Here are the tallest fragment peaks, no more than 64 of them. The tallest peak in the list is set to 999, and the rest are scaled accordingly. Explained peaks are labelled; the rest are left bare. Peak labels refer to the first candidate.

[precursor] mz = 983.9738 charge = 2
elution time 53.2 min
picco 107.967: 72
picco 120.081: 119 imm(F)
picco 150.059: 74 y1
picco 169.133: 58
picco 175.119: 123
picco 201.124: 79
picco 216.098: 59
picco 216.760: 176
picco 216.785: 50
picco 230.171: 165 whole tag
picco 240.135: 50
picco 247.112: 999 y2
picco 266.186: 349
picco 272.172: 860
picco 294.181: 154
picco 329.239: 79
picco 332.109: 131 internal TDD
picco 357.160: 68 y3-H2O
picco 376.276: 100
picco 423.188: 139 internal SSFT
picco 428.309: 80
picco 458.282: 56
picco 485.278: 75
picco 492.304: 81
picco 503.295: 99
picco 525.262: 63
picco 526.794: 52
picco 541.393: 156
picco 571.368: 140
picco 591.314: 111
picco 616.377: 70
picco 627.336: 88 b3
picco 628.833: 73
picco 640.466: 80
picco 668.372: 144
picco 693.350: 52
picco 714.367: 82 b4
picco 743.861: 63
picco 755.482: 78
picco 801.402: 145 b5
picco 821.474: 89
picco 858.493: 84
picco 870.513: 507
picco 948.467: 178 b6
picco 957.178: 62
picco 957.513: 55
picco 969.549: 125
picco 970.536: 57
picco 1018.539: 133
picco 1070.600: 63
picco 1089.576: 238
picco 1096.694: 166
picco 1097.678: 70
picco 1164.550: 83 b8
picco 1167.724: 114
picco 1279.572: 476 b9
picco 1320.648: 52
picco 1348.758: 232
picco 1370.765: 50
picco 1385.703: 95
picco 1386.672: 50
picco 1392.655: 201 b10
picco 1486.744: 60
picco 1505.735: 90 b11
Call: [+229.1629]-SYFSSFTDDIISQPM, probability 99%
PTMs: a TMT 6/10/11-plex tag on the N-terminus; Theoretical neutral mass: 1965.9233 Da; Share of listed intensity explained: 34%; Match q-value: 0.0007; Protein: Mitochondrial import receptor subunit TOM70 (Tomm70, Q75Q39); Location: 261-275

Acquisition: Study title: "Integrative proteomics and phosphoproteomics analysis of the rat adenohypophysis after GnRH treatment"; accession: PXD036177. This one is from Rattus norvegicus. Experimental condition: material: adenohypophysis; multiplexed conditions: negative control and GnRH (gonadorelin) treated. The protease here was trypsin. The mass spectrometer used was Q Exactive HF, with HCD as the fragmentation method.